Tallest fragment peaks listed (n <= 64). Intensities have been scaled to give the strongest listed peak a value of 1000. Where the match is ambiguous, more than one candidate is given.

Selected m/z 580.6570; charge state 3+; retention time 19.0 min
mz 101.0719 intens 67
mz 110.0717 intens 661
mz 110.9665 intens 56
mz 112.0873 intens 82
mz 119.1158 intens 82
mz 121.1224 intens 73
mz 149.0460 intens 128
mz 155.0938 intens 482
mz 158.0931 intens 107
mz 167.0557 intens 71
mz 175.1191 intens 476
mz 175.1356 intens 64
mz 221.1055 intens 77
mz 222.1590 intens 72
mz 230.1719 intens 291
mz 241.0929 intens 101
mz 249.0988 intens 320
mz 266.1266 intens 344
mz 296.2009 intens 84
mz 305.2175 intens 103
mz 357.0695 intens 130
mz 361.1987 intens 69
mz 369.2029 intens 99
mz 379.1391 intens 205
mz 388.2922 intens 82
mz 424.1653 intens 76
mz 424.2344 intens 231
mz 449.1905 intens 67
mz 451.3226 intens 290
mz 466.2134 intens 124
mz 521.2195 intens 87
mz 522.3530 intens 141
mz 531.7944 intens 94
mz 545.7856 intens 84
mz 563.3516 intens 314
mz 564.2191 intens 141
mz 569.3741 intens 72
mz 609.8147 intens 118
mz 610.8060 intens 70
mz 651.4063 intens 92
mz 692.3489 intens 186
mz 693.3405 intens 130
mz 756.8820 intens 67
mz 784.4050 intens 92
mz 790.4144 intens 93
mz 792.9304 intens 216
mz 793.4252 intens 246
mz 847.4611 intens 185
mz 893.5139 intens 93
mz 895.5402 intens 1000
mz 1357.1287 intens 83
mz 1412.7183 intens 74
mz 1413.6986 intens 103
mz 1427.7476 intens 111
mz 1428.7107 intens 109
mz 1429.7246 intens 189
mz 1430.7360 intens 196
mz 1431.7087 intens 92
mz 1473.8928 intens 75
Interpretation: (+304.21)-REAADNQEAK(+304.21), very likely
PTMs: a TMTpro tag on the N-terminus and a TMTpro tag on K10 | Chemical formula: C60[13C]14H124N18[15N]4O25 | Share of listed intensity explained: 15% | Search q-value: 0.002 | Species: Mus musculus | Residues the ladder does not order: R1-D5, N6-Q7
Ions assigned:
y1 451.32
y2 522.35
y3 651.41
y5 893.51
b5 847.46
b5²⁺ 424.23
b8²⁺ 609.81
imm Q 101.07
imm R-NH3 112.09
cleaved tag 305.22

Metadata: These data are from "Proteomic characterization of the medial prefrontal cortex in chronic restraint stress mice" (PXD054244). Taxon: Mus musculus. Medial prefrontal cortex lysed in SDS buffer with protease inhibitors, reduced with DTT, alkylated with iodoacetamide, acetone precipitated, digested, TMT labelled; LC-MS/MS on Orbitrap Fusion Lumos. Sample details: material: medial prefrontal cortex. Proteins were digested with trypsin. Instrument: Orbitrap Fusion Lumos.